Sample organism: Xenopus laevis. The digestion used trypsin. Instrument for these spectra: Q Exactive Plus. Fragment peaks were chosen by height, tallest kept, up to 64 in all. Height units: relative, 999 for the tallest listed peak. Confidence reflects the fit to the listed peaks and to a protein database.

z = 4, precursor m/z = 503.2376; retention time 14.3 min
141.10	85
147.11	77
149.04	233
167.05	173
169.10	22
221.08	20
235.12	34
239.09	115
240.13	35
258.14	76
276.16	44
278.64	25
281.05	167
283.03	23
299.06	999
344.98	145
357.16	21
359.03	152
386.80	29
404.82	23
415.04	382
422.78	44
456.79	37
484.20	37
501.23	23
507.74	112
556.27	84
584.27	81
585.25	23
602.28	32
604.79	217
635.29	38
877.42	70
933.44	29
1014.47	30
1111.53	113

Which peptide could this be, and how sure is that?
KEENTEAPPHELTEEEK
Reliability: secure, 99%

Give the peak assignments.
147.11 -> y1; 240.13 -> b2-H2O; 258.14 -> b2; 276.16 -> y2; 357.16 -> b6-H2O++; 484.20 -> b4-NH3; 501.23 -> b4; 507.74 -> y8++; 556.27 -> y9++; 584.27 -> b5-H2O; 585.25 -> b5-NH3; 602.28 -> b5; 604.79 -> y10++; 635.29 -> y5; 877.42 -> y7; 1014.47 -> y8; 1111.53 -> y9

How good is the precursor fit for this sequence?
Computed m/z 503.2379, giving -0.6 ppm error.

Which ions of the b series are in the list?
b2, b4 and b5.